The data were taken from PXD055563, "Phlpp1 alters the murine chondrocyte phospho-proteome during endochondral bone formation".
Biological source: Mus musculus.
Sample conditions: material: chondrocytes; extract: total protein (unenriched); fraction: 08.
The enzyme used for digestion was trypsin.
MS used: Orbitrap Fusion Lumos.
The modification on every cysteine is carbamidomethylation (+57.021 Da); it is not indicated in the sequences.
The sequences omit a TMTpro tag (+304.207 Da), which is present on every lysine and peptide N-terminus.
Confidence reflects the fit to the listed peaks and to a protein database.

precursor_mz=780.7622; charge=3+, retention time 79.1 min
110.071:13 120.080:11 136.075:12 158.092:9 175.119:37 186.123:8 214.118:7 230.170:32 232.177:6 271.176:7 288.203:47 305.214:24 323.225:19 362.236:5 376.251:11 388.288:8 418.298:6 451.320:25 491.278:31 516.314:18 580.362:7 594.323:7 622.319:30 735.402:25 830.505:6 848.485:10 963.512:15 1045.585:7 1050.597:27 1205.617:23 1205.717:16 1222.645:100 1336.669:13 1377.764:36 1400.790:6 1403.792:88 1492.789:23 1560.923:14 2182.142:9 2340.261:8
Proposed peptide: GEMLLN[+0.9840]GDKQEVEIR
Certainty: 99%
Mods: deamidation on N6; Mass error: -0.2 ppm; Cleavages seen: 10 of 14; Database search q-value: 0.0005
Marked peaks: 158.092 y1-NH3, 175.119 y1, 271.176 y2-NH3, 288.203 y2, 305.214 cleaved tag, 362.236 b1, 491.278 b2, 516.314 y4, 594.323 a3, 622.319 b3, 735.402 b4, 848.485 b5, 963.512 b6, 1205.717 y7, 1377.764 y9, 1492.789 y10, 2340.261 parent